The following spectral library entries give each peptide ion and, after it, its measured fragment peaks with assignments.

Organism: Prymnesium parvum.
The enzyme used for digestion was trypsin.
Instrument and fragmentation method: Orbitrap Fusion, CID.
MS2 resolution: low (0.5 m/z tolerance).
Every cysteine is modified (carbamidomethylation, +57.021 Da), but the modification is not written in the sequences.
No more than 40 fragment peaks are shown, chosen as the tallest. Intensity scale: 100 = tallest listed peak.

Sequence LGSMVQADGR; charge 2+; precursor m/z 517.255
175.2 14 y1
187.1 7
202.1 10
232.2 10 y2
235.1 7
256.1 7
315.1 8
347.2 7 y3
378.1 6
416.2 7
416.6 31
417.2 22
418.2 10 y4
453.7 26
463.8 15
486.9 7
487.3 7
488.3 9 b5
489.4 6
499.2 19
499.7 15
500.3 22
500.8 8
505.9 6
508.2 64 precursor-H2O^2+
508.7 100
509.2 10
511.5 24
546.3 23 y5
547.3 7 y5 M+1
548.2 15
616.3 6 b6
619.3 13
645.4 16 y6
720.4 14
771.4 10
821.4 10
832.5 19
833.5 16
834.4 10
Estimated confidence: 0.98

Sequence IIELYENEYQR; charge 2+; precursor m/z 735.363
227.1 21 b2
303.2 17 y2
356.2 37 b3
414.3 15
466.2 42 y3
467.3 9 y3 M+1
469.3 34 b4
519.3 15
595.1 11
595.5 10 y4
604.4 9 a5
611.3 10
613.7 9
622.3 20 y9^2+
632.5 33 b5
633.4 8 b5 M+1
652.7 35
709.4 64 y5
710.3 12 y5 M+1
717.4 15
717.9 15
718.3 10
726.3 30 precursor-H2O^2+
727.0 100
761.4 27 b6
762.5 10 b6 M+1
819.5 9
838.4 61 y6
839.2 10 y6 M+1
839.5 13
875.5 9 b7
1001.5 89 y7
1002.4 33 y7 M+1
1004.6 16 b8
1114.5 46 y8
1115.4 12 y8 M+1
1167.5 15 b9
1243.6 46 y9
1244.6 32 y9 M+1
1295.7 20 b10
Estimated confidence: 0.99

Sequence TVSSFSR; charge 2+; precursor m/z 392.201
128.1 2
129.2 1
142.2 2
147.1 2
149.1 6
150.0 3
167.1 1
173.2 49 a2
175.2 1
187.2 2
200.7 2
201.1 39 b2
215.1 4
242.2 2
262.2 2 y2
268.1 4
276.2 1
279.2 2
280.2 4
288.1 2
292.2 6 y5^2+
348.3 4
374.2 8
375.2 1
382.8 5
383.2 35 precursor-H2O^2+
383.5 2
383.8 2
385.8 2
386.2 6
387.5 2
409.3 2
486.4 1
490.3 1
496.3 3 y4
498.3 6
541.3 2
569.3 9
583.3 100 y5
583.9 3
Estimated confidence: 0.95

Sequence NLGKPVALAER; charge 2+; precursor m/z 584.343
175.2 8 y1
186.1 6
200.2 8 a2
211.2 5 b2-NH3
228.1 19 b2
285.2 10 b3
366.2 6
377.1 6
377.5 5
382.2 6
413.3 5 b4
435.2 7
450.2 5
469.7 6
470.7 13 y9^2+
520.4 14
527.4 5 y10^2+
536.3 5
548.3 8
551.2 7
551.8 5
552.4 8
552.7 5
566.3 51
566.8 17
567.3 37
567.8 5
572.5 6
574.8 26
575.3 60 precursor-H2O^2+
575.8 30
578.1 10
687.8 21
755.4 100 y7
756.0 7
875.6 10
876.4 7
883.5 7 y8
940.7 9 y9
993.4 6
Estimated confidence: 0.99